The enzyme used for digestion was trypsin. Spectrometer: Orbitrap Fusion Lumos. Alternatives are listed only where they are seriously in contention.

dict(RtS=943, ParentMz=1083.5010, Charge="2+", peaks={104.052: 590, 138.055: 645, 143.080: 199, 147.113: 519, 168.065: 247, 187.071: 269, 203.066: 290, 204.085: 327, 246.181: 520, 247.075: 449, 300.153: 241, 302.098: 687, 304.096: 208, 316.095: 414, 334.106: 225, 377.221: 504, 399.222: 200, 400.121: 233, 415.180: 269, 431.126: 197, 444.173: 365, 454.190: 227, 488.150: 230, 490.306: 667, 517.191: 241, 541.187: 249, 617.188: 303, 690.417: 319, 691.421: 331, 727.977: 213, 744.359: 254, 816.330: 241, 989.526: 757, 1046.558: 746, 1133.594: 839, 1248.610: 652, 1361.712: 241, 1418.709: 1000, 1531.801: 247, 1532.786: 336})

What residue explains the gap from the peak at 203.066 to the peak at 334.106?
Here the gap is 131.040, a match for methionine (M) with its residue mass of 131.040.

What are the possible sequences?
DSMDGELGLDSGPSDSLLMVK
Reliability: confident

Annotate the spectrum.
104.052: immonium M
147.113: y1
187.071: internal GE
203.066: b2
246.181: y2
247.075: internal MD
300.153: internal GEL
302.098: internal DGE
304.096: internal MDG
316.095: b3-H2O
334.106: b3
377.221: y3
399.222: internal LGLD
415.180: internal DGEL
431.126: b4-H2O
488.150: b5-H2O
490.306: y4
617.188: b6-H2O
690.417: y6
989.526: y9
1046.558: y10
1133.594: y11
1248.610: y12
1361.712: y13
1418.709: y14
1531.801: y15

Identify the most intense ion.
You are looking at y14 at m/z 1418.709, which corresponds to the last 14 residues (GLDSGPSDSLLMVK), charge 1+.

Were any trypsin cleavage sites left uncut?
No, none.